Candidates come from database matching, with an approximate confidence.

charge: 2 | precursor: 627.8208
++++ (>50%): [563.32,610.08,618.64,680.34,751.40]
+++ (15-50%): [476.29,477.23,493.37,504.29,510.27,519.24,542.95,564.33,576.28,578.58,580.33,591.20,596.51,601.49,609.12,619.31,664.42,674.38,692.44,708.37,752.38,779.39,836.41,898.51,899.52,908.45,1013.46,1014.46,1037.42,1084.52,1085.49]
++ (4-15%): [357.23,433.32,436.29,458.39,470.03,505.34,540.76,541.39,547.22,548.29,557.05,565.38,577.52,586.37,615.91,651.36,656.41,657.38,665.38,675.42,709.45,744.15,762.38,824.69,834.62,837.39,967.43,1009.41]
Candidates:
* VAADFSTPGYVK (confident)
Calculated mass: 1253.6292 Da | Precursor mass error: -1.7 ppm | Matched intensity: 46% | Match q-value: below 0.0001
Labelled peaks: 563.32: y5 | 664.42: y6 | 751.40: y7 | 898.51: y8 | 1013.46: y9 | 1084.52: y10 | 542.95: y10^2 | 357.23: b4 | 504.29: b5 | 591.20: b6 | 692.44: b7 | 1009.41: b10 | 674.38: b7-H2O | 476.29: a5 | 618.64: precursor-H2O^2 | 505.34: b5+i | 564.33: y5+i | 665.38: y6+i | 752.38: y7+i | 899.52: y8+i | 1014.46: y9+i | 1085.49: y10+i

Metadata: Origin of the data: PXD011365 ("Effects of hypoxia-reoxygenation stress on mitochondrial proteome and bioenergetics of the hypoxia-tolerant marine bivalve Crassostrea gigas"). Sample from Magallana gigas. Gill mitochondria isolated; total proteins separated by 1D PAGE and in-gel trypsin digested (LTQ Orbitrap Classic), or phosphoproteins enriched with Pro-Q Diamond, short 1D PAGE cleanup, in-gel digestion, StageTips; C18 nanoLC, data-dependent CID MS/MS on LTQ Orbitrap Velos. The sample: material: gill mitochondria; extract: phosphoprotein-enriched mitochondrial proteins. Peptides were produced with trypsin as the protease. Fragment masses are of low resolution, good to about 0.5 m/z.